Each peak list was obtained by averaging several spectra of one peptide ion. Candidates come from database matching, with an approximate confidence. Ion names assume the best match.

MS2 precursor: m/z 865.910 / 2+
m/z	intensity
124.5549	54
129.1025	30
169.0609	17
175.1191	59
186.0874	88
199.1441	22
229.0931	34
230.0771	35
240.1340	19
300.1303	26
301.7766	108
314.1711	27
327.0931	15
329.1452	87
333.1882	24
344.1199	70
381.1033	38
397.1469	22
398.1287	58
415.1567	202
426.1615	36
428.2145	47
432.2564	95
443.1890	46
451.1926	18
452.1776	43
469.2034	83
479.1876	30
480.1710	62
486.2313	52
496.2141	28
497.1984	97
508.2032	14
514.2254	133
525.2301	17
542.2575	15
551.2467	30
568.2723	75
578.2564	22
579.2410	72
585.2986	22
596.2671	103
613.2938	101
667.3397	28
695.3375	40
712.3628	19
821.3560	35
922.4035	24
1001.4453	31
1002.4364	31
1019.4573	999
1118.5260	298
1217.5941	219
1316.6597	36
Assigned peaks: 175.12: y1 +R; 333.19: y3 +SA; 432.26: y4 +V; 821.36: y8; 922.40: y9 +T; 1019.46: y10 +P; 1118.53: y11 +V; 1217.59: y12 +V; 1316.66: y13 +V; 186.09: b2 +AN; 300.13: b3 +N; 415.16: b4 +D; 514.23: b5 +V; 613.29: b6 +V; 712.36: b7 +V; 1001.45: y10-H2O; 1002.44: y10-NH3; 169.06: b2-NH3; 397.15: b4-H2O; 398.13: b4-NH3; 496.21: b5-H2O; 497.20: b5-NH3; 596.27: b6-NH3; 695.34: b7-NH3; 486.23: a5; 585.30: a6; 199.14: int(VV); 229.09: int(NN); 230.08: int(ND); 314.17: int(DVV); 329.15: int(NDV); 344.12: int(NND); 428.21: int(NDVV); 443.19: int(NNDV)
Leading candidate: ANNDVVVPTGGC(cam)DVSAR
Posterior probability: 0.99
Mods: carbamidomethylation on C12
Formula: C69H115N23O27S
Monoisotopic mass: 1729.8053 Da
Matched intensity: 80%
Protein match: Type 1 fimbrin D-mannose specific adhesin (fimH, P08191)
Taxon: Escherichia coli

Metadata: Sample: Escherichia coli. The fragmentation method was HCD.